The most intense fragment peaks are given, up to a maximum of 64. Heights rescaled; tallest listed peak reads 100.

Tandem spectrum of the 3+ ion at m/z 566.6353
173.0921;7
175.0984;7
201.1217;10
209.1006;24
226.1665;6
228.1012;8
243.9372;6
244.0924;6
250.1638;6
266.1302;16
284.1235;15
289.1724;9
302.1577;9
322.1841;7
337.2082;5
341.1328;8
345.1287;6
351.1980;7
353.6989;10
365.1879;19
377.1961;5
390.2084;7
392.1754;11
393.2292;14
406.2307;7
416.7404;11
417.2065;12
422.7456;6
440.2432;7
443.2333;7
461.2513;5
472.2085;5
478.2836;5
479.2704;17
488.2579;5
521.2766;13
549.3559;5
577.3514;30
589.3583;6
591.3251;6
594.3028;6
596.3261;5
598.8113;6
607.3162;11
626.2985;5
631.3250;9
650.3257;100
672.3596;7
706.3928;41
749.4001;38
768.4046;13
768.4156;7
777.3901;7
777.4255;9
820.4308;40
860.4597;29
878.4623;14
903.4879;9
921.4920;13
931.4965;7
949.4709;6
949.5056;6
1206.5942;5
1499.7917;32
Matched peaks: 322.18: y2+, 393.23: y3+, 521.28: y4+, 650.33: y5+, 749.40: y6+, 820.43: y7+, 921.49: y8+, 461.25: y8++, 209.10: b2+, 365.19: b4+, 478.28: b5+, 577.35: b6+, 289.17: b6++, 706.39: b7+, 353.70: b7++, 777.43: b8+, 878.46: b9+, 949.51: b10+, 488.26: y9-NH3++, 860.46: b9-H2O+, 931.50: b10-H2O+, 173.09: internal-AT
Suggested sequence: AHGVLVEATAVEQAFR
Reliability: secure, 99%
Mass error: -3.3 ppm | Intensity explained: 55% | Cleavages seen: 12 of 15 | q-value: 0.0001 | Source protein: Haloacid dehalogenase-like hydrolase domain-containing protein 3 (Hdhd3, A6J7V3) | Position in protein: 35-50 | Neutral mass: 1696.884 Da | Order not fixed by the main ion series: A1-H2, G3-V4, F15-R16

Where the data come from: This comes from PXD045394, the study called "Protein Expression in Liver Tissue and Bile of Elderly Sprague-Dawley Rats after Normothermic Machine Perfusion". This sample is of Rattus norvegicus origin. Liver tissue homogenized and lyophilized; bile after 6 h perfusion; FASP digestion and desalting; nanoHPLC (UltiMate 3000) coupled to ESI-QTOF Impact II; ProteinScape label-free quantification, emPAI for bile. Sample details: strain: Sprague-Dawley; material: liver tissue. Proteins were cut into peptides with trypsin. Which instrument? impact II.